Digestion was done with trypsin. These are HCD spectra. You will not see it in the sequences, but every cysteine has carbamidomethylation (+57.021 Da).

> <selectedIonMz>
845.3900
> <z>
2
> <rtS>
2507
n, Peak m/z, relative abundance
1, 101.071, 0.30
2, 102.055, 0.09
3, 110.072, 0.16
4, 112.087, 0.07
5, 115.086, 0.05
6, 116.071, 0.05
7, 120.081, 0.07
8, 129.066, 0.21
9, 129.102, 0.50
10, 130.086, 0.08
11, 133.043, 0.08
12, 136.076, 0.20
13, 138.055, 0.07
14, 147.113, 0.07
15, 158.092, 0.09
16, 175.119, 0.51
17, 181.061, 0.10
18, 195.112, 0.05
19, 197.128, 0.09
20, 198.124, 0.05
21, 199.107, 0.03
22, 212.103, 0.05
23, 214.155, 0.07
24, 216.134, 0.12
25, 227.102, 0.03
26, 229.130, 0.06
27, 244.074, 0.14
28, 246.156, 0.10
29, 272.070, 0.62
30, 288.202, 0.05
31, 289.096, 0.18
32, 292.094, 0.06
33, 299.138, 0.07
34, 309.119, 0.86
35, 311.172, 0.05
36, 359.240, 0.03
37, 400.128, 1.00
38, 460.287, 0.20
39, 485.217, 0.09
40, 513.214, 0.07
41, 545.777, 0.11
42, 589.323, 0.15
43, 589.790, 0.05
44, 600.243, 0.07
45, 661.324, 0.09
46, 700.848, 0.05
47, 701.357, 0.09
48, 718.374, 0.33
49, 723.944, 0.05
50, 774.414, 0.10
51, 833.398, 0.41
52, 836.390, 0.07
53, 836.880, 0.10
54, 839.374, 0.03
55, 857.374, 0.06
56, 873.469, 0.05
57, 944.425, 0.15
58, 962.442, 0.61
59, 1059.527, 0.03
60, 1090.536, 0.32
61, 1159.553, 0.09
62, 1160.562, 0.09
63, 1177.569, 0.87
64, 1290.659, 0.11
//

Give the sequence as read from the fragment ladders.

With m/z 845.3900 and charge 2+, the precursor has a neutral mass of 1688.765 Da.

The y series goes from the C-terminus, and its starting value is water plus a proton (19.018):
y1 175.119: +156.101 = R
y2 246.156: +71.037 = A
y3 359.240: +113.084 = L/I
y4 460.287: +101.047 = T
y6 718.374: +258.087 = maybe E + E
y7 833.398: +115.024 = D
y8 962.442: +129.044 = E
y9 1090.536: +128.094 = K
y10 1177.569: +87.033 = S
y11 1290.659: +113.090 = L/I
Last y -> MH+ (whole peptide): 399.11 = residues not identified by this step

Stepping through the b ions from the N-terminus, beginning from a proton (1.007):
b? 272.070: +271.063 = residues not identified by this step
b? 400.128: +128.058 = Q
b? 513.214: +113.086 = L/I
b? 600.243: +87.029 = S
b? 857.374: +257.131 = a gap that may be A + W, or E + K, or R + T (this step gives no order)

Sequence with mass gaps: (271.063 Da)QLSKED(258.087 Da)TLAR. Mass does not tell L from I, so L stands for either.

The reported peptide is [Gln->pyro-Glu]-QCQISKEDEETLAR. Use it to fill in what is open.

271.063 Da is [Gln->pyro-Glu]-QC[Carbamidomethyl], whose residues add up to 271.063.
258.087 Da is EE, whose residues add up to 258.085.
Total: 1688.768 Da calculated, 1688.765 Da from the precursor.

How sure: confident
Interpreted peaks:
- imm Q, 101.071
- imm E, 102.055
- imm R-NH3, 112.087
- imm C(cam), 133.043
- y1-NH3+, 158.092
- y1+, 175.119
- int. SK-H2O, 198.124
- int. SK, 216.134
- y2-NH3+, 229.130
- a2+, 244.074
- y2+, 246.156
- b2+, 272.070
- int. CQ, 289.096
- y3+, 359.240
- b3+, 400.128
- y4+, 460.287
- a4+, 485.217
- b4+, 513.214
- y9++, 545.777
- b5+, 600.243
- y12-H2O++, 700.848
- y6+, 718.374
- y7+, 833.398
- precursor-H2O++, 836.390
- precursor-NH3++, 836.880
- b7-H2O+, 839.374
- b7+, 857.374
- y8-H2O+, 944.425
- y8+, 962.442
- y9+, 1090.536
- y10-H2O+, 1159.553
- y10-H2O+ 13C, 1160.562
- y10+, 1177.569
- y11+, 1290.659